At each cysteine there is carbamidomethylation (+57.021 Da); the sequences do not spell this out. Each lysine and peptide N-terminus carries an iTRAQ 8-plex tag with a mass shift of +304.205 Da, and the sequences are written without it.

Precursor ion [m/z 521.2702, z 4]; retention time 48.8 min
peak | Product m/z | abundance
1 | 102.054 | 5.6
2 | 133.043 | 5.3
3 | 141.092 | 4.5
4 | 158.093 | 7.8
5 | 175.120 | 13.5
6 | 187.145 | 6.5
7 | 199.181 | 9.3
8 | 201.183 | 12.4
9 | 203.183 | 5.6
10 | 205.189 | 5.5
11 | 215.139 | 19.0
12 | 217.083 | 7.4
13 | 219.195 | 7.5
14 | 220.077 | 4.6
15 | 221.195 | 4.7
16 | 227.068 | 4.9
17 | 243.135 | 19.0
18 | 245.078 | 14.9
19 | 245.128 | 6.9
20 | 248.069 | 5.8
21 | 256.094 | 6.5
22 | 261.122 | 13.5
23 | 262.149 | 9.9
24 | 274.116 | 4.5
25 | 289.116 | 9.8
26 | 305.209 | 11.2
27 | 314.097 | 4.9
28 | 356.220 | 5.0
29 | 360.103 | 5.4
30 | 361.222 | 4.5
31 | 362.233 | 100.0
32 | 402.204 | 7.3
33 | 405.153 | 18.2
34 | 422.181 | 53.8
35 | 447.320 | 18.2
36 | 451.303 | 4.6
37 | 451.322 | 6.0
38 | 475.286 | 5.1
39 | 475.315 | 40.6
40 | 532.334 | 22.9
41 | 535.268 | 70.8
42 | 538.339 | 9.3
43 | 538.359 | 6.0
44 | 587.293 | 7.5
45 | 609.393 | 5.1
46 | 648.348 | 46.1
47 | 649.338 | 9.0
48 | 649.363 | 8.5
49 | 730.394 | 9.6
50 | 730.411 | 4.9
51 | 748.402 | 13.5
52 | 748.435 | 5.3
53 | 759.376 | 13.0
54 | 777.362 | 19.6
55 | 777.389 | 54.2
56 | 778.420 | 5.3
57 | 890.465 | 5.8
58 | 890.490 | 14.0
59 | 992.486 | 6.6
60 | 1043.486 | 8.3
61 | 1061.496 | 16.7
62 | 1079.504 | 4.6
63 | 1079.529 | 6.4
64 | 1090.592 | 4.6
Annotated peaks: 175.120 -> y1; 262.149 -> y2; 422.181 -> y3; 535.268 -> y4; 648.348 -> y5; 777.389 -> y6; 890.465 -> y7; 1090.592 -> y9; 362.233 -> b1; 475.315 -> b2; 532.334 -> b3; 748.402 -> b5; 992.486 -> b7; 1079.504 -> b8; 158.093 -> y1-NH3; 245.128 -> y2-NH3; 405.153 -> y3-NH3; 759.376 -> y6-H2O; 730.411 -> b5-H2O; 1061.496 -> b8-H2O; 447.320 -> a2; 215.139 -> internal IE-CO; 217.083 -> internal TD; 227.068 -> internal DE-H2O; 243.135 -> internal IE; 245.078 -> internal DE; 248.069 -> internal CS; 360.103 -> internal DED; 102.054 -> immonium E; 133.043 -> immonium C(cam); 305.209 -> intact tag
Proposed peptide: GLGTDEDSLIEIICSR
Est. probability: 99%
Modifications: only the fixed ones | Elemental formula: C80[13C]7H148N23[15N]O32S | Bond coverage: 13 of 15 | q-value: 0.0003 | Protein's organism: Felis catus | Observed mass: 2081.052 Da | Residues the ladder does not order: T4-D5, E6-D7

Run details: Organism of origin: Felis catus. Sample conditions: time: 7 days post-infection. Protease: trypsin. Measurements were performed with TripleTOF 5600 as the instrument.